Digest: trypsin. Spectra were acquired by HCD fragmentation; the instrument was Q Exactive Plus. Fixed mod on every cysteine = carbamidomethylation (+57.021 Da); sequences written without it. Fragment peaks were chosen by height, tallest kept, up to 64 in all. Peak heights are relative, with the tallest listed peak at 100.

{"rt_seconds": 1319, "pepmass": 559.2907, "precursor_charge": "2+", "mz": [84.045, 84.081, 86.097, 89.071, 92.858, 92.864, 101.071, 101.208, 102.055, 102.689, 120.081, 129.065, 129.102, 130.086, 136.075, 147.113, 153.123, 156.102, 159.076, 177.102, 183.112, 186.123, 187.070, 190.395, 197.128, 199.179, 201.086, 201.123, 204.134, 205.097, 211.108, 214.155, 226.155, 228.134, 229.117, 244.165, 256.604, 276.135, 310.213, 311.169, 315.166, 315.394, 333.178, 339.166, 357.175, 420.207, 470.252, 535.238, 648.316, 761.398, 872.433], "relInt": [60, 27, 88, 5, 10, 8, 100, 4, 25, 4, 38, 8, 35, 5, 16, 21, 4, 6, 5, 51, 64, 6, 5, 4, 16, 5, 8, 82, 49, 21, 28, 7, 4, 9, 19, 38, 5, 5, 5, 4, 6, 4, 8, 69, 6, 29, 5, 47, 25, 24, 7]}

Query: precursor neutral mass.
Using (m/z − 1.00728) × 2, the mass is 1116.567 Da.

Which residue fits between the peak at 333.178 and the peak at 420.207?
With a residue mass of 87.032, serine (S) matches the gap of 87.029.

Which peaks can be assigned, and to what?
84.045 = imm E-H2O, 84.081 = imm K-NH3, 86.097 = imm L/I, 101.071 = imm Q, 102.055 = a1, 129.102 = y1-H2O, 130.086 = y1-NH3, 147.113 = y1, 159.076 = int. EG-CO, 186.123 = y2-H2O, 187.070 = int. EG, 201.123 = a2, 204.134 = y2, 211.108 = b2-H2O, 228.134 = int. VQ, 229.117 = b2, 315.166 = y3-H2O, 333.178 = y3, 339.166 = b3-H2O, 357.175 = b3, 420.207 = y4, 470.252 = b4, 535.238 = y5, 648.316 = y6, 761.398 = y7, 872.433 = y8-NH3

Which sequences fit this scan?
EVQLIDSEGK
Est. probability: 99%

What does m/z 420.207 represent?
The identity of the m/z 420.207 peak is y4: the last 4 residues (SEGK), charge 1+.